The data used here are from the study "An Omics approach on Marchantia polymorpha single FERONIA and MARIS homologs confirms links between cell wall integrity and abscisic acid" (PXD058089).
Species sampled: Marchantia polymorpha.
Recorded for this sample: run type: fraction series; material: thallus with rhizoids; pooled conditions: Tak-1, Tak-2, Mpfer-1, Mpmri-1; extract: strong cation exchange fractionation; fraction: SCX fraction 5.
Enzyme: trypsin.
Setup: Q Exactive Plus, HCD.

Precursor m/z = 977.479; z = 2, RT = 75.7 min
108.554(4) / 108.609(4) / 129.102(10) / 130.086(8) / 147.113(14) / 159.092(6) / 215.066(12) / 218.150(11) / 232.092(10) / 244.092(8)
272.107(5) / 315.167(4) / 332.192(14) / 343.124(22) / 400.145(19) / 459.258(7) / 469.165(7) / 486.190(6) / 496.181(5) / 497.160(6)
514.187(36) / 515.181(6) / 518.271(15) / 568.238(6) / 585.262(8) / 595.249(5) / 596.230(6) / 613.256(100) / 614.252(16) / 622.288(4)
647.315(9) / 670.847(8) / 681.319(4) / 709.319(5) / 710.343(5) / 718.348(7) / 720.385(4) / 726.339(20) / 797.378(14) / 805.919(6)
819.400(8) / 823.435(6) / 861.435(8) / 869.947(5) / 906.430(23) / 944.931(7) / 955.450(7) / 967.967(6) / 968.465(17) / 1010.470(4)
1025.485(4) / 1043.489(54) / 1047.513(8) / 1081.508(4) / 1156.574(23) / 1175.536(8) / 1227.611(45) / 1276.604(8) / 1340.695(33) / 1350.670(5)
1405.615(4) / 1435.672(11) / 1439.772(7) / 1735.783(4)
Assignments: 147.113 = y1 +K, 218.150 = y2 +A, 332.192 = y3 +N, 518.271 = y4 +W, 647.315 = y5 +E, 718.348 = y6 +A, 819.400 = y7 +T, 906.430 = y8 +S, 1043.489 = y9 +H, 1156.574 = y10 +I, 1227.611 = y11 +A, 1340.695 = y12 +I, 670.847 = y12^2+, 1439.772 = y13 +V, 720.385 = y13^2+, 805.919 = y15^2+ +GN, 869.947 = y16^2+ +Q, 515.181 = b5, 614.252 = b6 +V, 129.102 = y1-18, 130.086 = y1-17, 315.167 = y3-17, 1025.485 = y9-18, 861.435 = y16-17^2+, 709.319 = b7-18, 968.465 = precursor-18^2+, 244.092 = DQ internal, 159.092 = W immonium
Interpretation: (carb)-GDQGNVIAIHSTAEWNAK [more likely than not, 75%]
Precursor neutral mass: 1952.943 Da